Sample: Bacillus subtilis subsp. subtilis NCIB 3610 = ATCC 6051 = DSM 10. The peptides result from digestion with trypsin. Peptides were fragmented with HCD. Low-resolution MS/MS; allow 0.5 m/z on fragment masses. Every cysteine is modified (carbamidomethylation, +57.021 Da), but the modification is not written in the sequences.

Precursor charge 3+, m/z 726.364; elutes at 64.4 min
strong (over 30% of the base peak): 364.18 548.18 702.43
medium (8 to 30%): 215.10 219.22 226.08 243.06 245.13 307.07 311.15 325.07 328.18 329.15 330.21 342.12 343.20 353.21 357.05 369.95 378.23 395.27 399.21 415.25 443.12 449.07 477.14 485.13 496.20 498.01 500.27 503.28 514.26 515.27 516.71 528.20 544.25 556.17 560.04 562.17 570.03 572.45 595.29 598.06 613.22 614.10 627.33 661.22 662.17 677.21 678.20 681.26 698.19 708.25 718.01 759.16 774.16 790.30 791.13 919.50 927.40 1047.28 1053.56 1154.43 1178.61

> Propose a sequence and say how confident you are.
- AFDDVLIPGAMQELEALGCK - 99%

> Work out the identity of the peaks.
307.07 [y(2)+], 364.18 [y(3)+], 477.14 [y(4)+], 677.21 [y(6)+], 790.30 [y(7)+], 919.50 [y(8)+], 1047.28 [y(9)+], 702.43 [y(13)++], 1053.56 [y(19)++], 449.07 [b(4)+], 661.22 [b(6)+], 500.27 [b(10)++], 548.18 [y(5)+ or b(5)+], 678.20 [y(6)+ isotope], 791.13 [y(7)+ isotope]

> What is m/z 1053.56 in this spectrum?
m/z 1053.56 = y(19)++; the last 19 residues (FDDVLIPGAMQELEALGCK), charge 2+.

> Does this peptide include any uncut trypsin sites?
None present.

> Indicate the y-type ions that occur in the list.
y2, y3, y4, y6, y7, y8, y9, y13 and y19.

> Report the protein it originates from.
Prephenate dehydratase (pheA, P21203), residues 254 to 273.